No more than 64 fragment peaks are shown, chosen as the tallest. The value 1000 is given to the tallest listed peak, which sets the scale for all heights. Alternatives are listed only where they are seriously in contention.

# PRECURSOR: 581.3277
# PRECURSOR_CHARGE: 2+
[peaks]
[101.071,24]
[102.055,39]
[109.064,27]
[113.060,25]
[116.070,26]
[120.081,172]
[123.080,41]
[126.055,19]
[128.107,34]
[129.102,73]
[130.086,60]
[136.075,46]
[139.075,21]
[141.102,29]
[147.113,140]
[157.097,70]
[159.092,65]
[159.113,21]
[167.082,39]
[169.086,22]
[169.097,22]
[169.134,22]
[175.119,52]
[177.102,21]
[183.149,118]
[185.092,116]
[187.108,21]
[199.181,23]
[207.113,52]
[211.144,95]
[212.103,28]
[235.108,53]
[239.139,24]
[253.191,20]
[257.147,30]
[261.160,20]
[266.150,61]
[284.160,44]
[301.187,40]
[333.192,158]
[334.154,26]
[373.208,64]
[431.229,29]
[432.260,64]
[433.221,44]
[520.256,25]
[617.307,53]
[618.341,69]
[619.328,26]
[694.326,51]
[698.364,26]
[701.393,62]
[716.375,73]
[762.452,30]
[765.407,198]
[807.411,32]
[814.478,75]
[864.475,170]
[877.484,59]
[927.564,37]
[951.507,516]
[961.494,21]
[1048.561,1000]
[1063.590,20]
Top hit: IPSVFWVWK
P(correct): 99%
Monoisotopic mass: 1160.6383 Da | Backbone bonds with an ion: 8 of 8 | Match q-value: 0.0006 | Protein match: NAD(P)H-quinone oxidoreductase subunit J, chloroplastic (ndhJ, Q3C1J9)
Identified fragments: 120.08 imm. F, 129.10 y1-H2O+, 130.09 y1-NH3+, 147.11 y1+, 157.10 internal-PS-CO, 159.09 imm. W, 159.11 internal-SV-CO, 167.08 internal-PS-H2O, 169.10 internal-SV-H2O, 183.15 a2+, 185.09 internal-PS, 187.11 internal-SV, 211.14 b2+, 266.15 internal-PSV-H2O, 284.16 internal-PSV, 333.19 y2+, 334.15 internal-FW, 431.23 internal-PSVF, 432.26 y3+, 433.22 internal-VFW, 520.26 internal-SVFW, 617.31 internal-PSVFW, 618.34 y4+, 716.38 internal-PSVFWV, 765.41 y5+, 864.48 y6+, 951.51 y7+, 1048.56 y8+

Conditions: The material is from Nicotiana benthamiana. The study isolates plant Cajal bodies from Nicotiana benthamiana leaves by fluorescence-activated nuclei and particle sorting of coilin-GFP-labelled particles and profiles them by label-free proteomics against nuclear input and negative-control samples. TurboID proximity labelling with Cajal body proteins as baits, against free TurboID, complements the isolated proteome. The deposited runs are search-engine peak list partitions, each pooling spectra from all samples of one experiment. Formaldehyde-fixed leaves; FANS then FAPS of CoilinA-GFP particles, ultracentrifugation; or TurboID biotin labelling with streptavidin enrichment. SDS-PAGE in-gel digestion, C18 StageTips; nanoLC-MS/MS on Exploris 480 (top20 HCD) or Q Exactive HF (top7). The sample: material: leaf nuclear fractions and isolated Cajal bodies; extract: fluorescence-activated sorted nuclei and particles, crosslink reversed; method: label-free, Orbitrap Exploris 480, top20 HCD; pooled peak list. The protein sample was treated with trypsin for digestion. Where isotope peaks gave a fragment's charge, it was converted to its singly charged m/z.